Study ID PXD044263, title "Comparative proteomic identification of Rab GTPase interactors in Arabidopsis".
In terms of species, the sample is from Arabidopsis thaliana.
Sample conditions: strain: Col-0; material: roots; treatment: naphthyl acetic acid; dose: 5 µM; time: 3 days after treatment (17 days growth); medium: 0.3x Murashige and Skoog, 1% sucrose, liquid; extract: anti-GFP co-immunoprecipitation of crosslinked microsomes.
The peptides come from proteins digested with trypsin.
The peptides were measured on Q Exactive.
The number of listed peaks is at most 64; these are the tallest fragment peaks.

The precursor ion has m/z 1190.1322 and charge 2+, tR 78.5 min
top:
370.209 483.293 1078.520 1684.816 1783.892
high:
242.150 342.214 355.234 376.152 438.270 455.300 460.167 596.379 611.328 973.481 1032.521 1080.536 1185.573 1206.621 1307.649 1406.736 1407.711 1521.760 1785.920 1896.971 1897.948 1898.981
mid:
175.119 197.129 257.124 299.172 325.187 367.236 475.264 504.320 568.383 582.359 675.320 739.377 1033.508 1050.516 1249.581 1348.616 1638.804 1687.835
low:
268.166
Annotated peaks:
1078.520 → y9
1684.816 → y14
370.209 → b5
483.293 → b6
1783.892 → y15
1406.736 → y12
1307.649 → y11
1521.760 → y13
455.300 → a6
342.214 → a5
242.150 → b3
1896.971 → y16
1206.621 → y10
596.379 → b7
355.234 → internal-LGAL
475.264 → y4
175.119 → y1
299.172 → b4
568.383 → a7
Top candidate: GALGALLVYDVTKPT(+27.99)TFENVSR
Confidence in the match: speculative, 35%
Could also be: GALGALLVYDVTKPTT(+27.99)FENVSR, speculative, 35%; GALGALLVYDVTK(+27.99)PTTFENVSR, speculative, 10%; GALGALLVYDVTKPTTFENVS(+27.99)R, speculative, 5%